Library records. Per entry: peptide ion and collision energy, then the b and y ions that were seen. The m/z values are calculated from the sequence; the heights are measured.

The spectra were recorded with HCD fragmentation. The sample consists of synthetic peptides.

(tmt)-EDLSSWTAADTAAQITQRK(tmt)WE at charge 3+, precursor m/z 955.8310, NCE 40
[148.06,1] = y1
[359.21,23] = b1
[424.25,2] = y4^2
[474.24,100] = b2
[488.28,1] = y5^2
[538.81,2] = y6^2
[587.32,24] = b3
[595.35,3] = y7^2
[659.38,2] = y8^2
[674.36,30] = b4
[691.40,14] = y3
[694.90,3] = y9^2
[730.41,2] = y10^2
[761.39,37] = b5
[780.94,20] = y11^2
[838.45,1] = y12^2
[847.50,3] = y4
[873.97,2] = y13^2
[909.49,4] = y14^2
[947.47,10] = b6
[960.01,3] = y15^2
[975.56,3] = y5
[1048.51,9] = b7
[1053.05,2] = y16^2
[1076.60,8] = y6
[1096.57,2] = y17^2
[1119.55,6] = b8
[1140.08,1] = y18^2
[1189.69,5] = y7
[1190.59,4] = b9
[1305.62,6] = b10
[1317.75,3] = y8
[1388.78,5] = y9
[1459.82,2] = y10
[1560.87,3] = y11

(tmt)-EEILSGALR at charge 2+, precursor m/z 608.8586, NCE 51
[175.12,62] = y1
[288.20,4] = y2
[359.21,32] = b1
[416.26,4] = y4
[488.26,100] = b2
[503.29,5] = y5
[601.34,49] = b3
[616.38,3] = y6
[714.42,17] = b4
[729.46,4] = y7
[801.46,9] = b5
[858.48,9] = b6

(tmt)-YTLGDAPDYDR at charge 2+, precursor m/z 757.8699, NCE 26
[175.12,60] = y1
[290.15,3] = y2
[393.23,27] = b1
[453.21,72] = y3
[494.28,19] = b2
[568.24,3] = y4
[607.37,13] = b3
[664.39,7] = b4
[665.29,8] = y5
[736.33,100] = y6

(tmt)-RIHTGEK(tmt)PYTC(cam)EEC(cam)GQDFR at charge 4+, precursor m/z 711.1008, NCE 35
[175.12,22] = y1
[322.19,100] = y2
[427.60,6] = b7^3
[462.27,6] = b6^2
[514.30,11] = b9^3
[622.29,17] = y5
[640.90,6] = b7^2
[644.35,17] = b12^3
[687.36,17] = b13^3
[759.71,6] = b15^3
[782.33,17] = y6
[802.40,6] = b16^3
[840.74,56] = b17^3
[889.76,6] = b18^3
[911.37,17] = y7
[1030.54,6] = b13^2
[1040.41,11] = y8
[1200.44,11] = y9